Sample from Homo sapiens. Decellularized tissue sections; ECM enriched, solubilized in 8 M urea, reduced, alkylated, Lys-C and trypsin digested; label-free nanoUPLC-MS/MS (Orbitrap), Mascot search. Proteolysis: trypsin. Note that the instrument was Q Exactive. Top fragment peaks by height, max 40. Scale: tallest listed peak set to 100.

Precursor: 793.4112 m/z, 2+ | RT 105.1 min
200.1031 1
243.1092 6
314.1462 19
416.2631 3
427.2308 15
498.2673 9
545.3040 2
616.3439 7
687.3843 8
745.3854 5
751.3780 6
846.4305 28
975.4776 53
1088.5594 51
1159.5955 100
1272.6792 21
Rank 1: (carb)-AQALAIETEAELQR - good, 90%
Molecular formula: C66H112N20O25
Calculated mass: 1584.8107 Da
Precursor mass error: -1.8 ppm
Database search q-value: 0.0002
Source protein: Major vault protein (MVP, Q14764)
Fragment ions:
200.1031 1 internal QA
243.1092 6 b2
314.1462 19 b3
416.2631 3 y3
427.2308 15 b4
498.2673 9 b5
545.3040 2 y4
616.3439 7 y5
687.3843 8 none
745.3854 5 y6
751.3780 6 none
846.4305 28 y7
975.4776 53 y8
1088.5594 51 y9
1159.5955 100 y10
1272.6792 21 y11